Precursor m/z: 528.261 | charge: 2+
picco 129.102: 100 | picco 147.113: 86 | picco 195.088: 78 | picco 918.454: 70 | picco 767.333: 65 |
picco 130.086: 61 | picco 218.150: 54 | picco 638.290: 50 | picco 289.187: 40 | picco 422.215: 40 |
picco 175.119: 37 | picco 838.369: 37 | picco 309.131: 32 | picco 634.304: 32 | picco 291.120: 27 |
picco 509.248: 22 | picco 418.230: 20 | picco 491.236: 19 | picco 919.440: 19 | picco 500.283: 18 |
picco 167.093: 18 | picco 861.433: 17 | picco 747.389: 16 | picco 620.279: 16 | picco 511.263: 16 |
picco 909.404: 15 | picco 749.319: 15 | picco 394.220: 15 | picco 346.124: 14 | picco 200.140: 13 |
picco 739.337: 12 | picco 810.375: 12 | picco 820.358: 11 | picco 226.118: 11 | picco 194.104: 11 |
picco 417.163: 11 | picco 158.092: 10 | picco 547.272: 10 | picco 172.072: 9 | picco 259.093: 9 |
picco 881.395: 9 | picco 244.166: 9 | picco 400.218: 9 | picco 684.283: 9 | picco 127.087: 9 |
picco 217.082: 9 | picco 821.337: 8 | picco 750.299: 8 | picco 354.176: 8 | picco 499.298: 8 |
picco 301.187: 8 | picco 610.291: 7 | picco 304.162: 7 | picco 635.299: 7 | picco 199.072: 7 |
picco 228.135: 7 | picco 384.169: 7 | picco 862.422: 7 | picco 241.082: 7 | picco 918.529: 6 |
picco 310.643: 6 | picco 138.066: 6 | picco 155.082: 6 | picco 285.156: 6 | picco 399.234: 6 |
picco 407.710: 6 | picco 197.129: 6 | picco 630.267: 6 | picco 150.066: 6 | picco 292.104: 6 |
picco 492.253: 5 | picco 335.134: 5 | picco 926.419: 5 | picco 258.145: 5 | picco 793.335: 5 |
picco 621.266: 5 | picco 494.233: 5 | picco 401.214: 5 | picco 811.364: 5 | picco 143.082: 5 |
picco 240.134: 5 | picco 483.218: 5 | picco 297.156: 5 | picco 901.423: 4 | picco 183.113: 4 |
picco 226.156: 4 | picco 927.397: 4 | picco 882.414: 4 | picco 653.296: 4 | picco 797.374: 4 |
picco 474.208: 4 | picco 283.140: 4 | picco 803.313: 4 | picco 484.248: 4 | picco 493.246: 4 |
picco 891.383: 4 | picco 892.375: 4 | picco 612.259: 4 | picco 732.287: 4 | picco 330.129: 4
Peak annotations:
147.113 y1
218.150 y2
289.187 y3
418.230 y4
547.272 y5
634.304 y6
747.389 y7
861.433 y8
918.454 y9
195.088 b2
309.131 b3
422.215 b4
509.248 b5
638.290 b6
767.333 b7
384.169 b7 2+
838.369 b8
909.404 b9
129.102 y1-H2O
130.086 y1-NH3
200.140 y2-H2O
400.218 y4-H2O
901.423 y9-NH3
291.120 b3-H2O
292.104 b3-NH3
491.236 b5-H2O
620.279 b6-H2O
621.266 b6-NH3
310.643 b6-H2O 2+
749.319 b7-H2O
750.299 b7-NH3
820.358 b8-H2O
821.337 b8-NH3
892.375 b9-NH3
167.093 a2
394.220 a4
610.291 a6
739.337 a7
810.375 a8
143.082 internal-AA
172.072 internal-GN
199.072 internal-SE-H2O
217.082 internal-SE
228.135 internal-NL
241.082 internal-EE-H2O
259.093 internal-EE
285.156 internal-GNL
330.129 internal-EEA
346.124 internal-SEE
417.163 internal-SEEA
Peptide call: HGNLSEEAAK
Est. probability: 0.99
Lower-ranked matches: n/a
Modifications: none
Molecular formula: C43H70N14O17
Calculated monoisotopic mass: 1054.5043 Da
Matched intensity: 76%
Bonds covered: 9 of 9
Protein's organism: Homo sapiens
Precursor neutral mass: 1054.507 Da
Residues the ladder does not order: none

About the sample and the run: The sample is from Homo sapiens. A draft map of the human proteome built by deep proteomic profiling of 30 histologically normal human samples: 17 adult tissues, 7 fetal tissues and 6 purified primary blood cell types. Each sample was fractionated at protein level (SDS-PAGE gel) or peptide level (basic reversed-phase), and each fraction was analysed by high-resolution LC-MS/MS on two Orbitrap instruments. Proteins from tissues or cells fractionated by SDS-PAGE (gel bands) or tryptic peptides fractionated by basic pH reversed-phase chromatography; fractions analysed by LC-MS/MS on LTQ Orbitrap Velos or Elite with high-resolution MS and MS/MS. Conditions of this sample: clinical group: histologically normal; time: fetal; material: liver; extract: basic reversed-phase peptide fractionation; method: basic reversed-phase fractionation, LTQ Orbitrap Elite; fraction: 19. Note that fragmentation was by HCD.